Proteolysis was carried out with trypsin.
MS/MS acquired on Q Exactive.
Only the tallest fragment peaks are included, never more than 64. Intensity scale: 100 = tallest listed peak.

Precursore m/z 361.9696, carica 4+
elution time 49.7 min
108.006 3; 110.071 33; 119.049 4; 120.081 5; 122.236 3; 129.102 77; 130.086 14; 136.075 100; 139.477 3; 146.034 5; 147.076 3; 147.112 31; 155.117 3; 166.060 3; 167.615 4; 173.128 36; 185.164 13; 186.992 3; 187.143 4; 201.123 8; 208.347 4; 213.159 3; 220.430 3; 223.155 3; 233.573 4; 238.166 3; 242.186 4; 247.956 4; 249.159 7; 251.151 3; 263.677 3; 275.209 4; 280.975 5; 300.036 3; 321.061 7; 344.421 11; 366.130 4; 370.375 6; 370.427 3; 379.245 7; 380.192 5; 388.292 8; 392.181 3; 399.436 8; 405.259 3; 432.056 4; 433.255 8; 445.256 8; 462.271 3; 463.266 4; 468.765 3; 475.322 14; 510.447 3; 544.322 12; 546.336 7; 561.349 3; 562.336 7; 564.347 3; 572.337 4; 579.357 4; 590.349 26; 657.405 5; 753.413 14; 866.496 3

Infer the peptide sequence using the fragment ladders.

Precursor m/z = 361.9696, charge = 4+, neutral mass = 1443.849 Da.

The y ions, taken from the C-terminus, build up from water plus a proton (19.018):
y1 147.112: +128.094 = K
y2 275.209: +128.097 = K
y3 388.292: +113.083 = L/I
y4 475.322: +87.030 = S
y5 590.349: +115.027 = D
y6 753.413: +163.064 = Y
y7 866.496: +113.083 = L/I
MH+ minus the last y ion: 578.36 = a gap (residues unknown)

Reading from the N-terminal end, the b series starts at a proton (1.007):
b2 242.186: +241.179 = a gap, perhaps K + L/I
b3 379.245: +137.059 = H
b5 579.357: +200.112 = a gap, perhaps L/I + S, or T + V

Partial sequence: [gap 241.179]H[gap 200.112]LYDSLKK. Any L could be I.

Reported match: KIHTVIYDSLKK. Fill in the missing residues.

The gap of 241.179 is KI, calculated 241.179.
The gap of 200.112 is TV, calculated 200.116.
The whole peptide comes to 1443.845 Da, against 1443.849 measured.

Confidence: 99%
Annotation: 136.08 = immonium Y, 129.10 = y1-H2O+, 173.13 = internal-TV-CO, 110.07 = immonium H, 147.11 = y1+, 590.35 = y5+, 475.32 = y4+, 130.09 = y1-NH3+, 753.41 = y6+, 185.16 = internal-VI-CO, 388.29 = y3+, 201.12 = internal-TV, 379.25 = b3+, 562.34 = b5-NH3+, 463.27 = b4-NH3+, 275.21 = y2+, 572.34 = y5-H2O+, 242.19 = b2+, 366.13 = internal-YDS, 579.36 = b5+, 561.35 = b5-H2O+, 866.50 = y7+, 251.15 = internal-IH, 238.17 = y4++, 223.16 = internal-IH-CO, 392.18 = internal-IYD, 213.16 = internal-VI